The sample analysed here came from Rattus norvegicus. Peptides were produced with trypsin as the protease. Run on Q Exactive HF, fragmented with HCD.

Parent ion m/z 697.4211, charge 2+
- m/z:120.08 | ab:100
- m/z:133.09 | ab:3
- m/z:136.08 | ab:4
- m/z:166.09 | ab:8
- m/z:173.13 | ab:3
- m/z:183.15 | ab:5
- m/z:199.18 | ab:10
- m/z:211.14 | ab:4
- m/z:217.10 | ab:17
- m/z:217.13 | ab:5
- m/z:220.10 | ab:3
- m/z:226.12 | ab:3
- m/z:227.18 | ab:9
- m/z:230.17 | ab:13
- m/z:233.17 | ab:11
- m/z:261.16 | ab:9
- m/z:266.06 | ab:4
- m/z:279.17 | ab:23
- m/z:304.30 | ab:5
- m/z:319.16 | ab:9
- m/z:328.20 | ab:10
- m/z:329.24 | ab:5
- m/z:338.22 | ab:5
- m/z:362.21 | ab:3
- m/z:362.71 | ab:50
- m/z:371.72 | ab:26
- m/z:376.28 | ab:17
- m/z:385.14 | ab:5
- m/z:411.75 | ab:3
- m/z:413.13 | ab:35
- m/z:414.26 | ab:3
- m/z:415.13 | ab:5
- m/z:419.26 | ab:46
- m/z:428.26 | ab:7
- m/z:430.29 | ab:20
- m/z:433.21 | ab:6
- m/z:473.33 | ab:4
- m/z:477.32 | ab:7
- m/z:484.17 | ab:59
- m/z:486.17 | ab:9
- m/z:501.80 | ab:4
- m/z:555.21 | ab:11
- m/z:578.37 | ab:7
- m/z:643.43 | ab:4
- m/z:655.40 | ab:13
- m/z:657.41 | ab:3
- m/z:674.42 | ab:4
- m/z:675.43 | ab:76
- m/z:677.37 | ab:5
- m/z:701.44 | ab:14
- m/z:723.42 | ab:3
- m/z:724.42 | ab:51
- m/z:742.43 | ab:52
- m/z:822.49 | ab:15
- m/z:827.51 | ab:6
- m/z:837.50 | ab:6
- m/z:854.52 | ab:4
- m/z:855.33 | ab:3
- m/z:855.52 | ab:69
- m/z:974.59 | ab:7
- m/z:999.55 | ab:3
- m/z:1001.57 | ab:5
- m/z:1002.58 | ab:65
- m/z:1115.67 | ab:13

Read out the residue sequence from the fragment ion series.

The precursor ion (m/z 697.4211, charge 2+) has a neutral mass of 1392.828 Da.

From the N-terminus, the b series, with one proton (1.007) as its origin:
b1 329.24: +328.23 = V with the terminal +229.16
b2 430.29: +101.05 = T
b4 655.40: +225.11 = perhaps P + Q (order unknown)
b5 742.43: +87.03 = S
b6 855.52: +113.09 = L/I
b7 1002.58: +147.06 = F
b8 1115.67: +113.09 = L/I
From the end of the b ladder to the whole peptide (MH+, less water): 260.15 = perhaps F + L/I (order unknown)

Reading, N- to C-terminus: [+229.1629]-VT<gap 225.11>SLFL<gap 260.15> (unresolved stretches are given as masses). Read L as L or I.

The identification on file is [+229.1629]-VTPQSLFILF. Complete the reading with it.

PQ weighs 225.111, for the gap of 225.11.
LF weighs 260.152, for the gap of 260.15.
The whole peptide comes to 1392.822 Da, against 1392.828 measured.

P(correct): 99%
Peak annotations:
- F immonium, 120.08
- y1, 166.09
- IL-CO internal, 199.18
- PQ internal, 226.12
- IL internal, 227.18
- whole tag, 230.17
- y2-H2O, 261.16
- y2, 279.17
- b1, 329.24
- b2, 430.29
- b4, 655.40
- b5-H2O, 724.42
- b5, 742.43
- b6-H2O, 837.50
- b6, 855.52
- a7, 974.59
- b7, 1002.58
- b8, 1115.67